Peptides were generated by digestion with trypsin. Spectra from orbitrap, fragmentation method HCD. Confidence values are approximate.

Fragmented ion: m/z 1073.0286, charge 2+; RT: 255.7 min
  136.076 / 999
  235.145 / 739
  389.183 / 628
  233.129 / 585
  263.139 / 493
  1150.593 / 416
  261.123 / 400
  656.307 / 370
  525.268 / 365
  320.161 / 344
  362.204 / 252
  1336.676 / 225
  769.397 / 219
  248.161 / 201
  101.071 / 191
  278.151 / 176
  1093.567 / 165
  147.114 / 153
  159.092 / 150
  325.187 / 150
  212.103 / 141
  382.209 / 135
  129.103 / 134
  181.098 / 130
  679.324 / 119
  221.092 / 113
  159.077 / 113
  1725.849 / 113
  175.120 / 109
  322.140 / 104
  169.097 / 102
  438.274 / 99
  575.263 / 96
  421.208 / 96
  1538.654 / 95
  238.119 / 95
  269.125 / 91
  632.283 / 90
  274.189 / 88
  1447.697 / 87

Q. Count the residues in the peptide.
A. A total of 18 residues.

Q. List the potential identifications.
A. VYGTPYQWGPNLLMYNTK, probability 0.99

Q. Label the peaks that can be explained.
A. 136.076: immonium Y, 235.145: a2, 389.183: internal PYQ, 233.129: internal PY-CO, 263.139: b2, 1150.593: y10, 261.123: internal PY, 656.307: y5, 525.268: y4, 320.161: b3, 362.204: y3, 1336.676: y11, 769.397: y6, 248.161: y2, 101.071: immonium Q, 1093.567: y9, 147.114: y1, 159.092: immonium W, 325.187: internal PNL, 212.103: internal PN, 382.209: internal GPNL, 129.103: y1-H2O, 221.092: internal YG, 159.077: internal GT, 322.140: internal YGT, 438.274: internal PNLL, 575.263: internal PYQW, 421.208: b4, 269.125: internal GPN, 632.283: internal PYQWG, 1447.697: y12-NH3

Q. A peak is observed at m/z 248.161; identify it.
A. mz=248.161; ion=y2; description=the last 2 residues (TK), charge 1+

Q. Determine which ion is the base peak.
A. That's immonium Y at m/z 136.076, in other words the immonium ion of tyrosine.

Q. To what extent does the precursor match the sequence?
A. Theoretical m/z = 1073.0273, thus error = +1.2 ppm.

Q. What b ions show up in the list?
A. b2, b3 and b4.